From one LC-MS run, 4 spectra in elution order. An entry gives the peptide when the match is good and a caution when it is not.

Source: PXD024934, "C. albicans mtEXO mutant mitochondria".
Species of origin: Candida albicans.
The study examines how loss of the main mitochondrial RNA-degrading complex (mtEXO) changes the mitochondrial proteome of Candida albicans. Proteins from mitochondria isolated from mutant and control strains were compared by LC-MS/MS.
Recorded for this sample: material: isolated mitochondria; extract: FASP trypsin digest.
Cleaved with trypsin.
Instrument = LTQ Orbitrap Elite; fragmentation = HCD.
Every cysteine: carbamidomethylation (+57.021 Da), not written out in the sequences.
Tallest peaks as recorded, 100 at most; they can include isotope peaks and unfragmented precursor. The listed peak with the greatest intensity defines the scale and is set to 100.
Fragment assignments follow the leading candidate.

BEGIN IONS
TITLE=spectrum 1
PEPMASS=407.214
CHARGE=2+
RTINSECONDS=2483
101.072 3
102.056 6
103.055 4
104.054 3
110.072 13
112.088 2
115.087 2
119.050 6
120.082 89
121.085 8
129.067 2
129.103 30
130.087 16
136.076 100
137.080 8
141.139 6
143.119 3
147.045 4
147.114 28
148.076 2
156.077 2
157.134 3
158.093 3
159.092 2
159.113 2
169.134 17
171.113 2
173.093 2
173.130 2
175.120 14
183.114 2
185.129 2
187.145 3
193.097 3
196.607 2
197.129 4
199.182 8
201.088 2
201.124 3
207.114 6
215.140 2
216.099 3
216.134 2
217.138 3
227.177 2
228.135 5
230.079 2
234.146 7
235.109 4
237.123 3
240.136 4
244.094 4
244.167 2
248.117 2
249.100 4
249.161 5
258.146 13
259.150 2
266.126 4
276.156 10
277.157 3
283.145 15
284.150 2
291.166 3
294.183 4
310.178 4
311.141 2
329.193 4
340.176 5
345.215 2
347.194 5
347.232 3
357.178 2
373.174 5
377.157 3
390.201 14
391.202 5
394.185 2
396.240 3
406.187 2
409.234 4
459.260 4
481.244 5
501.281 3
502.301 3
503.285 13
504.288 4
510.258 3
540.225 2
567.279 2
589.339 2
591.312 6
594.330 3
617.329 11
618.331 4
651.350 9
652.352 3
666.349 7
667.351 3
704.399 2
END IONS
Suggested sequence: no reliable match
Neutral mass: 812.413 Da

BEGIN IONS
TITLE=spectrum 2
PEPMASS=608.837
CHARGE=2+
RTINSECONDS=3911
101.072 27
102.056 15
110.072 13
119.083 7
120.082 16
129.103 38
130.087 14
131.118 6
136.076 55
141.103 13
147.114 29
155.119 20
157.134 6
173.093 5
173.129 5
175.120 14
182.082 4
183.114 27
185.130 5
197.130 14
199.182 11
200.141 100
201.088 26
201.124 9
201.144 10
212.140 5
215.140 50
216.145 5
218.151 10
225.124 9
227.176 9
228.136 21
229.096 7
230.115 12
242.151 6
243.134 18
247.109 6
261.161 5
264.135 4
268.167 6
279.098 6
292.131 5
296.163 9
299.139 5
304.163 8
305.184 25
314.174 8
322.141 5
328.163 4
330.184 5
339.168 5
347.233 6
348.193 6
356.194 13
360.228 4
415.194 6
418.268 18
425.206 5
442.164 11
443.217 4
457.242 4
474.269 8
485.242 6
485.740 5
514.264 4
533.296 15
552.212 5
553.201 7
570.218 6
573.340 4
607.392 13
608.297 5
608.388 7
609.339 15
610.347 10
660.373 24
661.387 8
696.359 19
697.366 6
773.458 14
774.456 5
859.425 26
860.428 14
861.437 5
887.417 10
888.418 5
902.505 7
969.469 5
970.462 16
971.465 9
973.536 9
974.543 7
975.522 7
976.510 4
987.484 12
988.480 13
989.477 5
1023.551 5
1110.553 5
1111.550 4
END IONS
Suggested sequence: no peptide assigned
Neutral mass: 1215.659 Da

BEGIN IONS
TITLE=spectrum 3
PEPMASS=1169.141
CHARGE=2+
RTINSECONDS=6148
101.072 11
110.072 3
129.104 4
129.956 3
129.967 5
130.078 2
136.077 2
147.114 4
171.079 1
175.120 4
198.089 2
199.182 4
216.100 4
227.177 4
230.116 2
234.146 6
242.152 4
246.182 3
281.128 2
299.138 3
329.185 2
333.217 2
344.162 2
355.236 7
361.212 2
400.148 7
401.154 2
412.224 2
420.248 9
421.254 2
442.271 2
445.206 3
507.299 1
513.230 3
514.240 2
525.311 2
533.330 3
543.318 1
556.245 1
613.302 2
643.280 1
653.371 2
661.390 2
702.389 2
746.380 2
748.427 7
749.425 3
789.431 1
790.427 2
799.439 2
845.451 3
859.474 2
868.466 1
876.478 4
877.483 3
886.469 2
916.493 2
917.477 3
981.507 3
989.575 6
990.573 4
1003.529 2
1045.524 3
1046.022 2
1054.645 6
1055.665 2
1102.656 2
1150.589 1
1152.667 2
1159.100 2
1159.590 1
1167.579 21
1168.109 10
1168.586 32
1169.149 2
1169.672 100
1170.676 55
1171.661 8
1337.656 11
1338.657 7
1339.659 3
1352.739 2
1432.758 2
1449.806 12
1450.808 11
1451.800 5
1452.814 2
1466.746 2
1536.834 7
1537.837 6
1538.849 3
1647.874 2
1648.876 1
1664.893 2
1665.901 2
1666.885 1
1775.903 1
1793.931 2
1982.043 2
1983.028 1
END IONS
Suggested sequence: no reliable match
Neutral mass: 2336.267 Da

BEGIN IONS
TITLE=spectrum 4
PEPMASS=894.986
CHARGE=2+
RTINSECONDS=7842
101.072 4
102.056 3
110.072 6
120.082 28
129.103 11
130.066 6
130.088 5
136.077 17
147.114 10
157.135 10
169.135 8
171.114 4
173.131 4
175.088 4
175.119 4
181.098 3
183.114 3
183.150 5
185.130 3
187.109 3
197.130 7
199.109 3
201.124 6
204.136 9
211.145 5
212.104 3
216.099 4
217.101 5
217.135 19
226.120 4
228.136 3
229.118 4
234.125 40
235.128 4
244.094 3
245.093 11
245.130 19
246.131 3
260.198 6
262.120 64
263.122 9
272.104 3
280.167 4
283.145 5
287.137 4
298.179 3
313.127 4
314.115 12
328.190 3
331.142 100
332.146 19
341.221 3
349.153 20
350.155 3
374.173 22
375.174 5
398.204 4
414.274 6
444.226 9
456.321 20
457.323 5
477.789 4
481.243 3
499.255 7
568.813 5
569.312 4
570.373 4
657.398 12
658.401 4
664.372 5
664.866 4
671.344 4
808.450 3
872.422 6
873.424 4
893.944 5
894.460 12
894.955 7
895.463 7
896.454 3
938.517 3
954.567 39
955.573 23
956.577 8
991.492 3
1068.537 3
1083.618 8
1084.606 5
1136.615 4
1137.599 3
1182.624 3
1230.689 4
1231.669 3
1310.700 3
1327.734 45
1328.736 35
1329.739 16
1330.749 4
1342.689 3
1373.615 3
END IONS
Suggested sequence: not identified
Neutral mass: 1787.957 Da